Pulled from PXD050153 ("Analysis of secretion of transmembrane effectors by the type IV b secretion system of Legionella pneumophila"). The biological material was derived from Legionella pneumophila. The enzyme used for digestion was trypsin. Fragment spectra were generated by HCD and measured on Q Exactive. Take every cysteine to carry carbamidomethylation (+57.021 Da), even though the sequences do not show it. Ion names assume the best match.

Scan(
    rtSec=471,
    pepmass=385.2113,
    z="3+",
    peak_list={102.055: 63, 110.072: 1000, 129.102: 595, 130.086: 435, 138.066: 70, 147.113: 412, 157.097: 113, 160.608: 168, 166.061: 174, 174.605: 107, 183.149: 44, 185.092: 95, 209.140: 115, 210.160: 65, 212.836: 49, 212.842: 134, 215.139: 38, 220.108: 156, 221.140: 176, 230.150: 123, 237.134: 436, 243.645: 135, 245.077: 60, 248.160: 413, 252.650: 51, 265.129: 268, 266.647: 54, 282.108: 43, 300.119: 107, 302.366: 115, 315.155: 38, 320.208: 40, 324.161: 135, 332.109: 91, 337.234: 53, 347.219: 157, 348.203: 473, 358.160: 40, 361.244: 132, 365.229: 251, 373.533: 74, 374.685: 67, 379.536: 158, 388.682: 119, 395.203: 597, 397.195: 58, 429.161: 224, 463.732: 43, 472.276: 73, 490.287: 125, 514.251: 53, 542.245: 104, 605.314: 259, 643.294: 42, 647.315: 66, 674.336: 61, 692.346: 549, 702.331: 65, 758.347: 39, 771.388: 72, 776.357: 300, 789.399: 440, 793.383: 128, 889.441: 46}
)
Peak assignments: 102.055 [E immonium], 110.072 [H immonium], 129.102 [y1-H2O], 130.086 [y1-NH3], 147.113 [y1], 157.097 [PS-CO internal], 174.605 [b3-NH3++], 185.092 [PS internal], 210.160 [b2-H2O], 215.139 [IT internal], 230.150 [y2-H2O], 237.134 [y4-NH3++], 245.077 [DE internal], 248.160 [y2], 266.647 [b5-NH3++], 282.108 [PSD-H2O internal], 300.119 [PSD internal], 324.161 [b6-NH3++], 332.109 [SDE internal], 337.234 [a3], 347.219 [b3-H2O], 348.203 [b3-NH3], 358.160 [DEI internal], 361.244 [y3], 365.229 [b3], 379.536 [precursor-NH3+++], 388.682 [b7-NH3++], 395.203 [y7++], 397.195 [b7++], 429.161 [PSDE internal], 463.732 [y8++], 472.276 [y4-H2O], 490.287 [y4], 542.245 [PSDEI internal], 605.314 [y5], 643.294 [PSDEIT internal], 647.315 [b6-NH3], 674.336 [y6-H2O], 692.346 [y6], 771.388 [y7-H2O], 776.357 [b7-NH3], 789.399 [y7], 793.383 [b7], 889.441 [b8-NH3]
Candidate sequences:
1. KVHPSDEITK - very high, 99%
Error: -1.6 ppm | Intensity explained: 82% | Bond coverage: 8 of 9 | Observed mass: 1152.612 Da | Specificity: one end was not made by the enzyme | Order taken from the database: K1-V2